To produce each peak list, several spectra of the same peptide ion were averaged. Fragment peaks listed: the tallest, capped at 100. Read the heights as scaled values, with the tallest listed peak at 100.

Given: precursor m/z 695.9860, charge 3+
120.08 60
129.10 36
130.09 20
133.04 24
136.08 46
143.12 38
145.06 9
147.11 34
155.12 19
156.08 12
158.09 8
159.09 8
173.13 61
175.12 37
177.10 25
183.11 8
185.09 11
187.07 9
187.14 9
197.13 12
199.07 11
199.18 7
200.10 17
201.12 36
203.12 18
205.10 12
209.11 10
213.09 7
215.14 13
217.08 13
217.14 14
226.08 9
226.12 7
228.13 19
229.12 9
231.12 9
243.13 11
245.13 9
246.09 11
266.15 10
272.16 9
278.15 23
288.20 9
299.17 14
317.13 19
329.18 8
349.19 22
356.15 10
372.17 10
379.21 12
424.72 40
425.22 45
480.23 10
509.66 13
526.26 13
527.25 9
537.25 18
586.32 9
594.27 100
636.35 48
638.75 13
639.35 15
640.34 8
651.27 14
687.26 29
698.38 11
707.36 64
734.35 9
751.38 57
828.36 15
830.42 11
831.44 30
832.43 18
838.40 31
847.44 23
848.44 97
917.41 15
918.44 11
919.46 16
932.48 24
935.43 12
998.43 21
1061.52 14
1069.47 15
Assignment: AVGTNTIGSSEAC[+57.0215]MLGGMAMK - 99%
PTMs: carbamidomethylation on C13
Backbone bonds with an ion: 12 of 20
Residues whose order the peaks leave open: A1-G3, N5-E11
Annotation: y_6 (594.27), y_7 (707.36), b_5-H2O (425.22), a_2 (143.12), y_1-H2O (129.10), y_1 (147.11), y_8 (838.40), immonium C(cam) (133.04), y_2 (278.15), y_3 (349.19), y_9 (998.43), y_1-NH3 (130.09), internal GGMA (317.13), b_3 (228.13), y_5 (537.25), y_10 (1069.47), b_7-H2O (639.35), b_6-H2O (526.26), internal GGM (246.09), y_4 (480.23), b_6-NH3 (527.25), internal TIG (272.16), b_4 (329.18)

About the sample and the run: The biological material was derived from Escherichia coli. The method of fragmentation was HCD.